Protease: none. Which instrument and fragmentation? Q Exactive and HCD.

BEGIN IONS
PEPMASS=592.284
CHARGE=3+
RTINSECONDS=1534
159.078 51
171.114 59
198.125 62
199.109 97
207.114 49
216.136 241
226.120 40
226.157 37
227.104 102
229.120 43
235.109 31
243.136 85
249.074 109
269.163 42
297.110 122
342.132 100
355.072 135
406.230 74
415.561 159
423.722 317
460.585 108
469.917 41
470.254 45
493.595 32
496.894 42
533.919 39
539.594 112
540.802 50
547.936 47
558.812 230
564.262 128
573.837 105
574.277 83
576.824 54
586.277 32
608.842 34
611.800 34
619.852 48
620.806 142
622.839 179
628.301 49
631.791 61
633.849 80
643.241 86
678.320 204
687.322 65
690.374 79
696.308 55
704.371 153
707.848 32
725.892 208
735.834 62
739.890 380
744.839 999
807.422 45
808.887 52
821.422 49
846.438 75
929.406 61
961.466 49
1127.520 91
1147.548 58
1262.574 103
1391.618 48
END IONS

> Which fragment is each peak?
- b2, 159.078
- y2, 249.074
- b3-H2O, 269.163
- internal PED, 342.132
- y7^2, 423.722
- y12^3, 496.894
- y13^3, 539.594
- y9^2, 574.277
- precursor-H2O^3, 586.277
- b6, 628.301
- y10^2, 631.791
- internal PEDWD, 643.241
- y11^2, 696.308
- y12-H2O^2, 735.834
- y12^2, 744.839
- y13^2, 808.887
- y7, 846.438
- b8, 929.406
- y8, 961.466
- y9, 1147.548
- y10, 1262.574
- y11, 1391.618

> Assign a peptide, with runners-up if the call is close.
ASKPEDWDERAKIDD (prob. 0.99)